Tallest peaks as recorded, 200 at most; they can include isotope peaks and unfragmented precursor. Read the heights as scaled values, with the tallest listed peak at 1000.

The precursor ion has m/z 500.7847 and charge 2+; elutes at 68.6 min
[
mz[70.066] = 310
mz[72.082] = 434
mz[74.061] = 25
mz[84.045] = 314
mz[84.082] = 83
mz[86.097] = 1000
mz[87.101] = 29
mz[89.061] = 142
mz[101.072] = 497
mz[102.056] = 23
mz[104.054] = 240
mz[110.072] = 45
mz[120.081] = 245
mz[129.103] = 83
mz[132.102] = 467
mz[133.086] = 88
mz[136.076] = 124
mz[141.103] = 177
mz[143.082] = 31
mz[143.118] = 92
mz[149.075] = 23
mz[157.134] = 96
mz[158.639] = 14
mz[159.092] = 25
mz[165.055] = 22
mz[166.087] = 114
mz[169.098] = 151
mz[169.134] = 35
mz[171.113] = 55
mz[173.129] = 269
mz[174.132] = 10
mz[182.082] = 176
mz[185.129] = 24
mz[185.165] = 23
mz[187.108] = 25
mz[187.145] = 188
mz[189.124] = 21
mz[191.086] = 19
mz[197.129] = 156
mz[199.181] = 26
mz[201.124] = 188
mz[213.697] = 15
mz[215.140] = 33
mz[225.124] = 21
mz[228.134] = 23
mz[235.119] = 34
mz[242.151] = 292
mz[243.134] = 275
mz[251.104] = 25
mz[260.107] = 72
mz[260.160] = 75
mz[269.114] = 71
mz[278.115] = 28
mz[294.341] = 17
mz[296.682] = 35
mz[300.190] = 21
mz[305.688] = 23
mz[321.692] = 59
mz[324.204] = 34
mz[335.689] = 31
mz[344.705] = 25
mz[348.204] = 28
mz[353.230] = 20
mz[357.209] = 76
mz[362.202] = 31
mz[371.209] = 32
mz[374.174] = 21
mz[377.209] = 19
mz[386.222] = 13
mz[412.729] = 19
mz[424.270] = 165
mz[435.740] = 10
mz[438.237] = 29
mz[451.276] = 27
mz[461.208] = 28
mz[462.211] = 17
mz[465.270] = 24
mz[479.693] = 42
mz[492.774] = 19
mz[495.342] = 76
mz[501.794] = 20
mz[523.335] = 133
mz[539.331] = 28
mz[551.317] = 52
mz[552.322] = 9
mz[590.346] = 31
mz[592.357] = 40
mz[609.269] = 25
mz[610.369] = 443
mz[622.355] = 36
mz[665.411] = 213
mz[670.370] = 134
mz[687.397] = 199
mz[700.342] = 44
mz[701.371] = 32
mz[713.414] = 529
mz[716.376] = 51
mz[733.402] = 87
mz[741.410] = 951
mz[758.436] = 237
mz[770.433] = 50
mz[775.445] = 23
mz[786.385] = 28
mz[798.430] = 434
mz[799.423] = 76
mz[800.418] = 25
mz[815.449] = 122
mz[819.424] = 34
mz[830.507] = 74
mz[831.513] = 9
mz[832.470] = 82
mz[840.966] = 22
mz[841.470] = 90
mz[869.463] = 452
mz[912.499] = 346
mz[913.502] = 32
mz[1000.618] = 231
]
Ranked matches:
#1 APVRVSMQL (0.99)
Mods: none; Molecular formula: C43H77N13O12S; Calculated mass: 999.5535 Da; Precursor error: +1.3 ppm; Matched intensity: 64%; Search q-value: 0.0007; Protein: Transcription factor p65 (RELA, Q04206); Position in protein: 264-272; Species: Homo sapiens
Fragment annotation: 70.07 [immonium P], 72.08 [immonium V], 84.05 [immonium Q-NH3], 86.10 [immonium L/I], 87.10 [immonium L/I iso1], 101.07 [immonium Q], 104.05 [immonium M], 132.10 [y1], 141.10 [a2], 169.10 [b2], 169.13 [int(PV-CO)], 187.11 [int(VS)], 197.13 [int(PV)], 242.15 [y2-H2O], 243.13 [y2-NH3], 260.11 [int(MQ)], 260.16 [y2], 296.68 [b6-H2O^2], 305.69 [b6^2], 353.23 [int(PVR)], 362.20 [b7-H2O^2], 371.21 [b7^2], 374.17 [y3-NH3], 424.27 [b4], 461.21 [y4-NH3], 462.21 [y4-NH3 iso1], 465.27 [y8^2], 495.34 [a5], 523.34 [b5], 539.33 [int(PVRVS)], 592.36 [b6-H2O], 610.37 [b6], 670.37 [int(PVRVSM)], 713.41 [a7], 716.38 [y6-NH3], 733.40 [y6], 741.41 [b7], 815.45 [y7-NH3], 832.47 [y7], 841.47 [a8], 869.46 [b8], 912.50 [y8-NH3], 913.50 [y8-NH3 iso1]

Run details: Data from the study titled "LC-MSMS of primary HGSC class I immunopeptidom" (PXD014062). Sample source (organism): Homo sapiens. Tumor homogenized in CHAPS lysis buffer; MHC class I peptides immunoprecipitated with W6/32 antibody beads, dried; nano-LC C18 56-min gradient on Q Exactive HF, data-dependent top-20 MS/MS. Experimental condition: material: ovarian tumor tissue; clinical group: high-grade serous ovarian carcinoma; extract: MHC class I immunoprecipitated peptides (W6/32). These peptides were analyzed without prior protease digestion. Instrument: Q Exactive HF.